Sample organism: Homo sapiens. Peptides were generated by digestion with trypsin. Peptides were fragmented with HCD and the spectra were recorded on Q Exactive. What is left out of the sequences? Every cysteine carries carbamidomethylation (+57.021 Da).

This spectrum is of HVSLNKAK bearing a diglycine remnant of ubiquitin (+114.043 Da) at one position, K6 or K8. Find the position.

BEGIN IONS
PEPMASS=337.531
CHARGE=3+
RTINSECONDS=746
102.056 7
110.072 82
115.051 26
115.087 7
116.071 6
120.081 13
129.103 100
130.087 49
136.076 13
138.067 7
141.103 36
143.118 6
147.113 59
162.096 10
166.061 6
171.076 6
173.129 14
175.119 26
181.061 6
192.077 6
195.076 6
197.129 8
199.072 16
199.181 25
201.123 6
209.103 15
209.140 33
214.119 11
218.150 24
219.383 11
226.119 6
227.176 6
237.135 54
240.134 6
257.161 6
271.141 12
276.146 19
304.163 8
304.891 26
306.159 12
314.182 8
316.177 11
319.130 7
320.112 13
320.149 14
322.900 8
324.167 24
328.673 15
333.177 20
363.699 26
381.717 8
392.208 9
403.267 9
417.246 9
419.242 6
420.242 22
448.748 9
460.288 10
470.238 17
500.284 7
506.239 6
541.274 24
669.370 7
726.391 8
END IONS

The modification is assigned to K6: HVSLNK[GG]AK. Looking at y1 at 147.113 and y2 at 218.150, the match is with K6, not with K8.

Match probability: 95%
Explained peaks: H immonium at 110.072, y1-H2O at 129.103, y1-NH3 at 130.087, y1 at 147.113, y2-NH3 at 201.123, a2 at 209.140, y2 at 218.150, b2 at 237.135, b3-H2O at 306.159, b3 at 324.167, b4-H2O at 419.242, y3 at 460.288